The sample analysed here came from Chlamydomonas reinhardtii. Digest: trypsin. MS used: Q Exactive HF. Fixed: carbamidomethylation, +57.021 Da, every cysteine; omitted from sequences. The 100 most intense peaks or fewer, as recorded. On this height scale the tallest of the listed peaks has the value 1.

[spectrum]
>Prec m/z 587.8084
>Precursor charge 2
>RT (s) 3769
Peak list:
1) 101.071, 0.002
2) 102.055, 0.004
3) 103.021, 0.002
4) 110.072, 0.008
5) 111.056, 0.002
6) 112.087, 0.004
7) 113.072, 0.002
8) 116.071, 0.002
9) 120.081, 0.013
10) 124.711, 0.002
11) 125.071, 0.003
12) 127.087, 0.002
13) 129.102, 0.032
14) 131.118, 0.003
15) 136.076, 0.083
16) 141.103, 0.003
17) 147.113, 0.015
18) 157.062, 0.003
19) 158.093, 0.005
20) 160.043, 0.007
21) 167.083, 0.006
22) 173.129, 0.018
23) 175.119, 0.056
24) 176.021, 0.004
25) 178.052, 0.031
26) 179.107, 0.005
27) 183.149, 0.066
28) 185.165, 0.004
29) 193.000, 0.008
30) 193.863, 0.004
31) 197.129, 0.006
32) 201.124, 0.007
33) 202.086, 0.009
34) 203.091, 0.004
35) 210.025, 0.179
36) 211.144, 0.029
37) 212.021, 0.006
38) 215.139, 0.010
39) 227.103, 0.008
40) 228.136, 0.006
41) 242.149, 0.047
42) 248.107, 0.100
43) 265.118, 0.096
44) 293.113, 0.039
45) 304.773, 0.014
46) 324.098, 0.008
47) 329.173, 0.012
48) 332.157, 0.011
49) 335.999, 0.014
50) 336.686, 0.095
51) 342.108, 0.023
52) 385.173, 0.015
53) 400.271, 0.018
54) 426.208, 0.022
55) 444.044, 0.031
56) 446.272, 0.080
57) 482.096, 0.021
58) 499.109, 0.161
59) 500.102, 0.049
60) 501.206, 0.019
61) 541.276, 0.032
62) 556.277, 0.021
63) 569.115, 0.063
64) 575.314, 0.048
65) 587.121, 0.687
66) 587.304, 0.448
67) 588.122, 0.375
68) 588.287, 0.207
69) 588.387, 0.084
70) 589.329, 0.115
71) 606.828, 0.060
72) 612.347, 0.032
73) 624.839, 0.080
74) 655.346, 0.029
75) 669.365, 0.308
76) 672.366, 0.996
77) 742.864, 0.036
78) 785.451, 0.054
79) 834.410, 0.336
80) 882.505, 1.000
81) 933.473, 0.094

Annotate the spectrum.
y1 +R at 175.119, y4 +GTL at 446.272, y5 +E at 575.314, y6 +P at 672.366, y6²⁺ at 336.686, y7 +L at 785.451, y8 +P at 882.505, b2 +YE at 293.113, y1-NH3 at 158.093, y6-NH3 at 655.346, a2 at 265.118, int PL-CO at 183.149, int TL-H2O at 197.129, int PL at 211.144, int TL at 215.139, int EP at 227.103, int PEGT at 385.173, imm E at 102.055, imm R-NH3 at 112.087, imm Y at 136.076

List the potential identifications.
1. YEPLPEGTLR	0.99

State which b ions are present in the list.
b2.

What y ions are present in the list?
y1, y4, y5, y6, y7 and y8.

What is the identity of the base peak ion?
The ion y8 accounts for m/z 882.505: the last 8 residues (PLPEGTLR), charge 1+.